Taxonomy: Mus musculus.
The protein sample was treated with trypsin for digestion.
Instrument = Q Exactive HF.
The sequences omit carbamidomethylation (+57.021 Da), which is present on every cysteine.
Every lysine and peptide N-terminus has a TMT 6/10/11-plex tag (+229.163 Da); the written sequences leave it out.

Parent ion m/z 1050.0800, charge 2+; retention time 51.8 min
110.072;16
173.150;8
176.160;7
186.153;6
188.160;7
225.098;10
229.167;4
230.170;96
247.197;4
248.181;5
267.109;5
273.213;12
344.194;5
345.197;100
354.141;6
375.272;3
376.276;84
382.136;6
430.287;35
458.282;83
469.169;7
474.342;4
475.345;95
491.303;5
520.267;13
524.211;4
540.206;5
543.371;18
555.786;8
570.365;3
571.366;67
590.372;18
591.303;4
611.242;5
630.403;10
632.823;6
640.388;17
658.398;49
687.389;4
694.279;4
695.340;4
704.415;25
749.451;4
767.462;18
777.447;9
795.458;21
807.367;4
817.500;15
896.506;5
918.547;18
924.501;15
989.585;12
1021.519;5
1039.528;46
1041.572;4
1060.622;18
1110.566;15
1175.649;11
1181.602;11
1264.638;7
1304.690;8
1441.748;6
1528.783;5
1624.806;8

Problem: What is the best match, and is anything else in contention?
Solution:
* DLLSHEDAATLNDVK, 99%

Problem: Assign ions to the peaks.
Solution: 376.276 = y1 | 475.345 = y2 | 590.372 = y3 | 704.415 = y4 | 817.500 = y5 | 918.547 = y6 | 989.585 = y7 | 1060.622 = y8 | 1175.649 = y9 | 1304.690 = y10 | 1441.748 = y11 | 1528.783 = y12 | 345.197 = b1 | 458.282 = b2 | 571.366 = b3 | 658.398 = b4 | 795.458 = b5 | 924.501 = b6 | 1039.528 = b7 | 520.267 = b7²⁺ | 1110.566 = b8 | 555.786 = b8²⁺ | 1181.602 = b9 | 591.303 = b9²⁺ | 1624.806 = b13 | 687.389 = y4-NH3 | 640.388 = b4-H2O | 777.447 = b5-H2O | 1021.519 = b7-H2O | 1264.638 = b10-H2O | 632.823 = b10-H2O²⁺ | 430.287 = a2 | 543.371 = a3 | 630.403 = a4 | 767.462 = a5 | 896.506 = a6 | 225.098 = SH internal | 267.109 = HE internal | 354.141 = SHE internal | 382.136 = HED internal | 469.169 = SHED internal | 110.072 = imm H | 230.170 = tag ion

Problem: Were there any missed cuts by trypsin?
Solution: No.

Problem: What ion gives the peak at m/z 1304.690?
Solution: The peak at m/z 1304.690 is the ion y10, which here means the last 10 residues (EDAATLNDVK), charge 1+.

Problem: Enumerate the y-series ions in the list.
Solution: y1, y2, y3, y4, y5, y6, y7, y8, y9, y10, y11 and y12.